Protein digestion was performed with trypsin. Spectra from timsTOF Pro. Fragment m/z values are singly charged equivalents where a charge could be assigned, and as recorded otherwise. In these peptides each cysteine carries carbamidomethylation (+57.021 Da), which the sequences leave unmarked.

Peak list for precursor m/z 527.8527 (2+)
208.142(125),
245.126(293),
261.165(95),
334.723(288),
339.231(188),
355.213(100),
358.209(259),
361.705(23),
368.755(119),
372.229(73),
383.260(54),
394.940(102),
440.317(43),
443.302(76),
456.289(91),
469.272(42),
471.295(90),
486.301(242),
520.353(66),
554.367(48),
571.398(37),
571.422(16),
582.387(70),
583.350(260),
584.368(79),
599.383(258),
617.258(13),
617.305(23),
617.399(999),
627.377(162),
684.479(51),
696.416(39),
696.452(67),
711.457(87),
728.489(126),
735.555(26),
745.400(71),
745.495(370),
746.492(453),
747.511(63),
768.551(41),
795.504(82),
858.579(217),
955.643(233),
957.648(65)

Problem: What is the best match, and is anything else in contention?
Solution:
1. VPIKPFLLK - very strong

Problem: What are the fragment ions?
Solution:
617.40  y5
745.50  y6
358.21  int PFL
955.64  y8
858.58  y7
471.30  int PFLL
795.50  b7
520.35  y4

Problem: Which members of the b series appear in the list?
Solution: b7.

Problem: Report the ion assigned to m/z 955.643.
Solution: Ion y8 is the peak at m/z 955.643: the last 8 residues (PIKPFLLK), charge 1+.

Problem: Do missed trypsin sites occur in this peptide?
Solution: The peptide contains none.